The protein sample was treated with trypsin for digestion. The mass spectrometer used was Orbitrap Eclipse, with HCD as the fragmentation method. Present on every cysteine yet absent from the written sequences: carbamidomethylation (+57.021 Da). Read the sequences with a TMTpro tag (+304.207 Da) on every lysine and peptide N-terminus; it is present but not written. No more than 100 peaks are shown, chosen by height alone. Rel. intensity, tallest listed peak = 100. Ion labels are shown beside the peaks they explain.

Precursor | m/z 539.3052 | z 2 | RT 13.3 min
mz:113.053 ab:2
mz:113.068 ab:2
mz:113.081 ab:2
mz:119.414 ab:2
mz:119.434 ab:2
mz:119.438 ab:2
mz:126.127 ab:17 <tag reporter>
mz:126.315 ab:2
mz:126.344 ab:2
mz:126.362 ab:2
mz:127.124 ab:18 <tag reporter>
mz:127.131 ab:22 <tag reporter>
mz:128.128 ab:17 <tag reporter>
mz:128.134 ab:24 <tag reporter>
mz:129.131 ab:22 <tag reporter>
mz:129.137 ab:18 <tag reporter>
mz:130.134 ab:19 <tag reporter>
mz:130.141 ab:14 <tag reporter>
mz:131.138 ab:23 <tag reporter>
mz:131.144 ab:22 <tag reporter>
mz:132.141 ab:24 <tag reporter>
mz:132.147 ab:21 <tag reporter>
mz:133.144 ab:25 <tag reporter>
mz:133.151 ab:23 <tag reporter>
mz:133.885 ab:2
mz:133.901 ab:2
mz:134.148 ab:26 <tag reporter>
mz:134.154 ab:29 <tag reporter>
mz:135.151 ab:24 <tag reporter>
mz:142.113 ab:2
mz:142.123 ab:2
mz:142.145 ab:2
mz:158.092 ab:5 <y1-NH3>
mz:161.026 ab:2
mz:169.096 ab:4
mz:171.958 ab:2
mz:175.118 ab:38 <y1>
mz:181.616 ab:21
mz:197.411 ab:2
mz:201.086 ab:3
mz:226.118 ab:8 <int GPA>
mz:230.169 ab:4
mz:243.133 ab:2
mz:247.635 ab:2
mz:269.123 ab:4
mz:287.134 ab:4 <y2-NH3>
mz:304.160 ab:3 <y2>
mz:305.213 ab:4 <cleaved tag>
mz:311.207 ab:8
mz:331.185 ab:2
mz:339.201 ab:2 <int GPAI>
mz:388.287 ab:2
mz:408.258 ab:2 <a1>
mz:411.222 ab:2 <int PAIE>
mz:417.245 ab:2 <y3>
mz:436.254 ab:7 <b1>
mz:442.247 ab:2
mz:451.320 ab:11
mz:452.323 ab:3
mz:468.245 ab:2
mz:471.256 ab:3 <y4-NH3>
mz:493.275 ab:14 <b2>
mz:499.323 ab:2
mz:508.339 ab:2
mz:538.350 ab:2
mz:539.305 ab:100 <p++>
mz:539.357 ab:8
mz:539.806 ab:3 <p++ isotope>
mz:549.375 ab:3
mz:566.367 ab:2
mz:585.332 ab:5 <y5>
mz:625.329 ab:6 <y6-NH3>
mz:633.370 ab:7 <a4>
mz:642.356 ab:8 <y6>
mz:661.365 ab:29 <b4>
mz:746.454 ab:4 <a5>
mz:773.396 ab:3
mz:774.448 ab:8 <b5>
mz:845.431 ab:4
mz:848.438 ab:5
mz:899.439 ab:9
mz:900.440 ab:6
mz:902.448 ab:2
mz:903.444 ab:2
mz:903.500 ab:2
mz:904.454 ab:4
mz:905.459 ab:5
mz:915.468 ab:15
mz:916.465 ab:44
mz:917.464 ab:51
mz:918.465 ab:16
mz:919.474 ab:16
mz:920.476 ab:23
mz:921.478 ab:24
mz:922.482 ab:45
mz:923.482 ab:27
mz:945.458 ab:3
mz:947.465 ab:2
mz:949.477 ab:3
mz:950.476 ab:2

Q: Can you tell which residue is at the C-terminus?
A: R, arginine.

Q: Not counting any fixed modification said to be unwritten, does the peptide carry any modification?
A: None.

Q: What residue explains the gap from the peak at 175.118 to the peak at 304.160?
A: The peaks are 129.042 apart, matching glutamate (E) with residue mass 129.043.

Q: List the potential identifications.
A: MGPAIER
Confidence: good
Other contenders: MGPALER (speculative)